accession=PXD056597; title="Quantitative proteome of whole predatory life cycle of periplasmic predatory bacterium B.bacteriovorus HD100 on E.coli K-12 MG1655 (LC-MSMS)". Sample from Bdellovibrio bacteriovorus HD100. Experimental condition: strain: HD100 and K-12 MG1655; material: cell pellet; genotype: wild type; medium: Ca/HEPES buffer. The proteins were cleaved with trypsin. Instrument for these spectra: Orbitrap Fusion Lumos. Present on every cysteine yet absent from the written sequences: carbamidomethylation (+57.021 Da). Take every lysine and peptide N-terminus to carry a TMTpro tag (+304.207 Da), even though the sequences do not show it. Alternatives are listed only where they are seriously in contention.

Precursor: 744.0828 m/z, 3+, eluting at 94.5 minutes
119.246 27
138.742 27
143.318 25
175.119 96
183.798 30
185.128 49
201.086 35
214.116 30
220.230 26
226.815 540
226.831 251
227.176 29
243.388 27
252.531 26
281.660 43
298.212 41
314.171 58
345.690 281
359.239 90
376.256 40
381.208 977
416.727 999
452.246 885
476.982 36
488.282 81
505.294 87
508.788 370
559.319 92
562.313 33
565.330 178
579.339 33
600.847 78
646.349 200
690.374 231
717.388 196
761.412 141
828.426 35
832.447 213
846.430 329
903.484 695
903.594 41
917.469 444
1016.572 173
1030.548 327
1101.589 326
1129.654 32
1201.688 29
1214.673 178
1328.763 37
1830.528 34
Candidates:
  AEGQAAAILAIAEASAEALR - almost certain, 99%
Modifications: only the fixed ones
Theoretical neutral mass: 2229.2290 Da
Share of listed intensity explained: 46%
Bonds covered: 17 of 19
Species: Bdellovibrio bacteriovorus
Precursor neutral mass: 2229.227 Da
Order not fixed by the main ion series: A1-E2, A18-L19
Peak annotations:
119.246 27 n/a
138.742 27 n/a
143.318 25 n/a
175.119 96 y1
183.798 30 n/a
185.128 49 internal AI
201.086 35 internal AE
214.116 30 internal AAA
220.230 26 n/a
226.815 540 n/a
226.831 251 n/a
227.176 29 internal IL
243.388 27 n/a
252.531 26 n/a
281.660 43 n/a
298.212 41 internal AIL
314.171 58 internal IAE
345.690 281 n/a
359.239 90 y3
376.256 40 n/a
381.208 977 n/a
416.727 999 n/a
452.246 885 n/a
476.982 36 n/a
488.282 81 y4
505.294 87 b2
508.788 370 n/a
559.319 92 y5
562.313 33 b3
565.330 178 n/a
579.339 33 n/a
600.847 78 n/a
646.349 200 y6
690.374 231 b4
717.388 196 y7
761.412 141 b5
828.426 35 y8-H2O
832.447 213 b6
846.430 329 y8
903.484 695 b7
903.594 41 n/a
917.469 444 y9
1016.572 173 b8
1030.548 327 y10
1101.589 326 y11
1129.654 32 b9
1201.688 29 n/a
1214.673 178 y12
1328.763 37 n/a
1830.528 34 n/a